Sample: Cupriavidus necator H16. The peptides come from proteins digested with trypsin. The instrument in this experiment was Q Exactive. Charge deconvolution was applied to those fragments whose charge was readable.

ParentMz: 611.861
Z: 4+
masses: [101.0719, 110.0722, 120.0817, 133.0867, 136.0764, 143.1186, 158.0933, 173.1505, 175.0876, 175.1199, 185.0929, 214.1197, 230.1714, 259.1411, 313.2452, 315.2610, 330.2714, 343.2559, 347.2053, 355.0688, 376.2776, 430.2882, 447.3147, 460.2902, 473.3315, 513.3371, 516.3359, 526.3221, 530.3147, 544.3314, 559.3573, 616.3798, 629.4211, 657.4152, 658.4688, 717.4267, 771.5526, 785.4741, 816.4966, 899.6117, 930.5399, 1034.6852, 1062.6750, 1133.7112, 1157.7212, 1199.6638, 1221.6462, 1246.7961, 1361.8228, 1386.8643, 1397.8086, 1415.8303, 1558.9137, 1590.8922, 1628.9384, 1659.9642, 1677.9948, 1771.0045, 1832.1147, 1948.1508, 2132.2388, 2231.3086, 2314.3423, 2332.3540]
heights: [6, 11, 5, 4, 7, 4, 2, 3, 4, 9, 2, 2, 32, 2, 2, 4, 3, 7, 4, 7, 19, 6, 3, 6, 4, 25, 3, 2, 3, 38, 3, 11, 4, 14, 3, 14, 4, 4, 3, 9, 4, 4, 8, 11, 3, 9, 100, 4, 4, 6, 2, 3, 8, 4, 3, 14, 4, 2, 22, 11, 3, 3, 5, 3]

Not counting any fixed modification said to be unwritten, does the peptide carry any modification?
Yes. Reportable: a TMT 6/10/11-plex tag on the N-terminus and a TMT 6/10/11-plex tag on K9.

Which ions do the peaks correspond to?
  175.1199 y1
  347.2053 y3
  460.2902 y4
  559.3573 y5
  616.3798 y6
  717.4267 y7
  816.4966 y8
  930.5399 y9
  1386.8643 y11
  1558.9137 y13
  1659.9642 y14
  343.2559 b1
  430.2882 b2
  544.3314 b3
  657.4152 b4
  785.4741 b5
  1415.8303 b9
  1628.9384 b11
  158.0933 y1-NH3
  259.1411 y2-NH3
  1771.0045 y15-NH3
  526.3221 b3-H2O
  1397.8086 b9-H2O
  315.2610 a1
  516.3359 a3
  629.4211 a4
  530.3147 internal GDK(tmt)
  101.0719 Imm-Q
  230.1714 intact tag

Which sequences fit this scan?
1. (tmt)-ISNLQTGDK(tmt)VNVTGVLATR [99%]

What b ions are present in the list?
b1, b2, b3, b4, b5, b9 and b11.

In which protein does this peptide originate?
Hypothetical lipoprotein (H16_B2304, Q0JYT8), residues 129 to 147.